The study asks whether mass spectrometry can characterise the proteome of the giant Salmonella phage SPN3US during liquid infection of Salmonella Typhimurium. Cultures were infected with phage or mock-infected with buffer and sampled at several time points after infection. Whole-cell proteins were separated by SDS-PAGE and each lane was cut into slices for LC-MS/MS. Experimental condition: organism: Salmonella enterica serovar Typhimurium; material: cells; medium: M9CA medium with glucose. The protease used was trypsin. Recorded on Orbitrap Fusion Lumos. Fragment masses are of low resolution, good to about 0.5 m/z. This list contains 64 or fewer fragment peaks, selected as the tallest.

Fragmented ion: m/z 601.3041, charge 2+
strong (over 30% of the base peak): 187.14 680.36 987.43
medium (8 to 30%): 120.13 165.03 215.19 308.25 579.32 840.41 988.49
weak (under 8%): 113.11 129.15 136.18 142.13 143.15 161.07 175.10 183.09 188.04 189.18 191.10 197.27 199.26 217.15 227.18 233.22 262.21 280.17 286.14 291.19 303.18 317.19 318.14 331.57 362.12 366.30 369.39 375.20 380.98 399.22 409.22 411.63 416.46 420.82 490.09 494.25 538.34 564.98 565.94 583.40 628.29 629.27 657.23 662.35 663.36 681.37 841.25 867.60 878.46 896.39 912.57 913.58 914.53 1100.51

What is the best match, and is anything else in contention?
TIFC(+57.02)TYLQR
Confidence: firm, 99%

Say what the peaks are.
175.10 = y(1), 303.18 = y(2), 579.32 = y(4), 680.36 = y(5), 840.41 = y(6), 420.82 = y(6)(2+), 987.43 = y(7), 215.19 = b(2), 362.12 = b(3), 286.14 = y(2)-NH3, 399.22 = y(3)-NH3, 187.14 = a(2), 120.13 = Imm-F, 136.18 = Imm-Y, 681.37 = y(5) iso1, 841.25 = y(6) iso1, 988.49 = y(7) iso1

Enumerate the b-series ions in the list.
b2 and b3.

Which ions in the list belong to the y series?
y1, y2, y4, y5, y6 and y7.